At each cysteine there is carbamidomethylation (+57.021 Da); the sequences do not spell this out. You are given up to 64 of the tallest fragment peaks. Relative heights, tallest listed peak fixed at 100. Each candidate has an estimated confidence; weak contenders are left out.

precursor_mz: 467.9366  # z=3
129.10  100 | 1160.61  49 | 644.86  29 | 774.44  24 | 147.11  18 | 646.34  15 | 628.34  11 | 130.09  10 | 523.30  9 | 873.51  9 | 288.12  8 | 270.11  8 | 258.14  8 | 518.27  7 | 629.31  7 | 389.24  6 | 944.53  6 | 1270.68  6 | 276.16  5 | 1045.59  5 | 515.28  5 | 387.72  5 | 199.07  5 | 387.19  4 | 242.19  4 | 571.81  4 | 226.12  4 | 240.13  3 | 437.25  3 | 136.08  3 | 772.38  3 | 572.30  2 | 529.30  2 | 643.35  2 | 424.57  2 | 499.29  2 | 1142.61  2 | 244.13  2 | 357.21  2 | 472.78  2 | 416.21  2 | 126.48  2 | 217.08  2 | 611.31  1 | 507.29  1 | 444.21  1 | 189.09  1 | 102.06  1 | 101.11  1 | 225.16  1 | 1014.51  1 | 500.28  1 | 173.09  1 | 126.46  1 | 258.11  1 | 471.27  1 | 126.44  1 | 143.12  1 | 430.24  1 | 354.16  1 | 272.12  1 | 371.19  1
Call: LKDTAVKQELEK
Confidence: 99%
PTMs: none
Chemical formula: C61H108N16O21
Calculated mass: 1400.7875 Da
Cleavages seen: 10 of 11
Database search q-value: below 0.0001
From protein: TATA-binding protein interacting (TIP20) domain-containing protein (SMACR_07972, A0A8S8ZMD9)
Stretches of unproven order: Q8-E9
What each peak is: 147.11 = y1, 276.16 = y2, 389.24 = y3, 646.34 = y5, 774.44 = y6, 387.72 = y6++, 873.51 = y7, 437.25 = y7++, 944.53 = y8, 472.78 = y8++, 1045.59 = y9, 523.30 = y9++, 1160.61 = y10, 644.86 = y11++, 430.24 = y11+++, 242.19 = b2, 357.21 = b3, 529.30 = b5, 507.29 = b9++, 628.34 = b11++, 129.10 = y1-H2O, 130.09 = y1-NH3, 258.14 = y2-H2O, 500.28 = y4-H2O, 629.31 = y5-NH3, 1142.61 = y10-H2O, 571.81 = y10-H2O++, 572.30 = y10-NH3++, 225.16 = b2-NH3, 173.09 = internal TA, 189.09 = internal DT-CO, 199.07 = internal DT-H2O, 217.08 = internal DT, 244.13 = internal KD, 270.11 = internal DTA-H2O, 288.12 = internal DTA, 371.19 = internal QEL, 387.19 = internal DTAV, 416.21 = internal KDTA, 499.29 = internal KQEL, 101.11 = immonium K, 102.06 = immonium E

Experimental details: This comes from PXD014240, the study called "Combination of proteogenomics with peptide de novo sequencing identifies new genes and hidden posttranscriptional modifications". Origin (species): Sordaria macrospora. Peptides were generated by digestion with trypsin.